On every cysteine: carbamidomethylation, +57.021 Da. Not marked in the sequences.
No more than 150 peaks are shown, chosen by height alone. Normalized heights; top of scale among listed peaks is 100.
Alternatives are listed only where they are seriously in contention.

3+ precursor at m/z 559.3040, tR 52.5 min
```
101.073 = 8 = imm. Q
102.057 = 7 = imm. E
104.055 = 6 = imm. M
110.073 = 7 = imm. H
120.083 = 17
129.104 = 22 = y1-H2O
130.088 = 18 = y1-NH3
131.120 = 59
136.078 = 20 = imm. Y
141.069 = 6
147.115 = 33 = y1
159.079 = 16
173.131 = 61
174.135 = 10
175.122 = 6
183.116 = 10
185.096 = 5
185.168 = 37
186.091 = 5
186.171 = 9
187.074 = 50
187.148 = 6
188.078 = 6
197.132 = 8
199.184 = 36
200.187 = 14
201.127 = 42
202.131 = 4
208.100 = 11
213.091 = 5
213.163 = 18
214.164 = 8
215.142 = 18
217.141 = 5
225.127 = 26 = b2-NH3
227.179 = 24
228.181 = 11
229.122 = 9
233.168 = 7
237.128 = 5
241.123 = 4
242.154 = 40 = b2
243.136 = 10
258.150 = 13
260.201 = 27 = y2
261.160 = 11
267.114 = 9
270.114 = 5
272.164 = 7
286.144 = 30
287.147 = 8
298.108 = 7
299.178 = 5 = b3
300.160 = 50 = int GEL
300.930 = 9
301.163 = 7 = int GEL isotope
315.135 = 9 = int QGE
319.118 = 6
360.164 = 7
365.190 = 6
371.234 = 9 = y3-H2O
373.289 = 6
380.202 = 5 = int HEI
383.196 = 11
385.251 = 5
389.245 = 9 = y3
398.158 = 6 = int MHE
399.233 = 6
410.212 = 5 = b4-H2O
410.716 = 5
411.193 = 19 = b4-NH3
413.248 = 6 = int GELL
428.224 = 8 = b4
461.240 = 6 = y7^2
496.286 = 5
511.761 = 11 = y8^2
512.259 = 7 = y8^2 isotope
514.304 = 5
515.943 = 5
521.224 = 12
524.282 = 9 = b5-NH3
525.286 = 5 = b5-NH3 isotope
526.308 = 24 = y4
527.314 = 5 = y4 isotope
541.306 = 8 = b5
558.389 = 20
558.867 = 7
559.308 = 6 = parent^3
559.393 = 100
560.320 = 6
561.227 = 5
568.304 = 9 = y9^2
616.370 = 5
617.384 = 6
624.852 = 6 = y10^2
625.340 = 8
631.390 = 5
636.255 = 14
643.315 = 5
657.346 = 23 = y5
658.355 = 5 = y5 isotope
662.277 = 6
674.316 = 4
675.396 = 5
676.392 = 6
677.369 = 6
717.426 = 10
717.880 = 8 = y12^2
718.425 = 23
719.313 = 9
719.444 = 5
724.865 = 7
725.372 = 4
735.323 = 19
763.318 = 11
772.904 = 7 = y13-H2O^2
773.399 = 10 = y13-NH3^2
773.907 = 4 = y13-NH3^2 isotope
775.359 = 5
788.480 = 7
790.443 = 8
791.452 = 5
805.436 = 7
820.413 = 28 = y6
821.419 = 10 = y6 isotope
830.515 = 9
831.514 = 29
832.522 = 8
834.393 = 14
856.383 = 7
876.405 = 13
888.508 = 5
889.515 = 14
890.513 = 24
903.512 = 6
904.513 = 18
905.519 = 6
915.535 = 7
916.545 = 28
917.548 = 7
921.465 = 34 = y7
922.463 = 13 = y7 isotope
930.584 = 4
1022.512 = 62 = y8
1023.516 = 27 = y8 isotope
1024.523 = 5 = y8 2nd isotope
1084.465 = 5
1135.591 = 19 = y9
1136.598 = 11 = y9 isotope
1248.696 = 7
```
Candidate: LQGELLTTYMHEIK (0.99)
Theoretical neutral mass: 1674.8651 Da
Precursor mass error: +14.9 ppm
Matched intensity: 36%
Bond coverage: 12 of 13
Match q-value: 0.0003
Measured neutral mass: 1674.890 Da
Order taken from the database: L1-Q2

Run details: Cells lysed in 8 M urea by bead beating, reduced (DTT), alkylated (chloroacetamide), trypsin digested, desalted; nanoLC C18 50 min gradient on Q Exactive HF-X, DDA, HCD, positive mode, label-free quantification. Recorded for this sample: material: bacterial cells; medium: meat simulation medium; time: exponential growth phase. The enzyme used for digestion was trypsin. Fragmentation was carried out by HCD, with Q Exactive HF-X as the instrument.